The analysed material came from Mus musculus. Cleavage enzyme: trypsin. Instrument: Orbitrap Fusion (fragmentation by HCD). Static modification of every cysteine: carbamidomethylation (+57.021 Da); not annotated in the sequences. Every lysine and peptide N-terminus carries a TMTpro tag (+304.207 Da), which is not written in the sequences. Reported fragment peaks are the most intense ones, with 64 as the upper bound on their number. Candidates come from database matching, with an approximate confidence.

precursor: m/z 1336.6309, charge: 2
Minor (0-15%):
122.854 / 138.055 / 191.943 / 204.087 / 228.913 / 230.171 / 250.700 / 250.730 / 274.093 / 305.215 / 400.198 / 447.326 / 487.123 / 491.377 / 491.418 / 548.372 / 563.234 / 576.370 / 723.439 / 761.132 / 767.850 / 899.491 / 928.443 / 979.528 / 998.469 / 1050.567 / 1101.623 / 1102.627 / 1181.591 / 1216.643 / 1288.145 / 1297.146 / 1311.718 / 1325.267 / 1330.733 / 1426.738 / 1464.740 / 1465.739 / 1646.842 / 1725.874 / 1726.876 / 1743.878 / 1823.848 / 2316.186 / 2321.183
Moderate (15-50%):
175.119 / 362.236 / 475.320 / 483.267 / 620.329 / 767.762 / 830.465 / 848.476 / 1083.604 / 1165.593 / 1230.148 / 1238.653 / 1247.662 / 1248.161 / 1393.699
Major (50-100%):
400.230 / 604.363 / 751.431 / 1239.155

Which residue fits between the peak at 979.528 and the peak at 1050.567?
They sit 71.039 apart, and that matches alanine (A) (residue mass 71.037).

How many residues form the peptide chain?
It has 20 residues.

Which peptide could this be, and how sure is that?
GIEFPMADLDALS[Phospho]PIHT[Phospho]PQR (prob. 99%)

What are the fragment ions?
175.119 is y1; 400.230 is y3; 928.443 is y7; 362.236 is b1; 475.320 is b2; 604.363 is b3; 751.431 is b4; 979.528 is b6; 1050.567 is b7; 1165.593 is b8; 1393.699 is b10; 1464.740 is b11; 483.267 is y4-H3PO4; 563.234 is y4-H2O; 620.329 is y5-H3PO4; 1181.591 is y10-H3PO4; 1646.842 is b13-H3PO4; 1823.848 is b14-H2O; 447.326 is a2; 576.370 is a3; 723.439 is a4; 305.215 is tag ion; 1465.739 is b11 13C

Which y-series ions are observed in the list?
y1, y3 and y7.

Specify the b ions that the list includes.
b1, b2, b3, b4, b6, b7, b8, b10 and b11.

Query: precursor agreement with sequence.
m/z (calc) = 1336.6294; error = +1.1 ppm.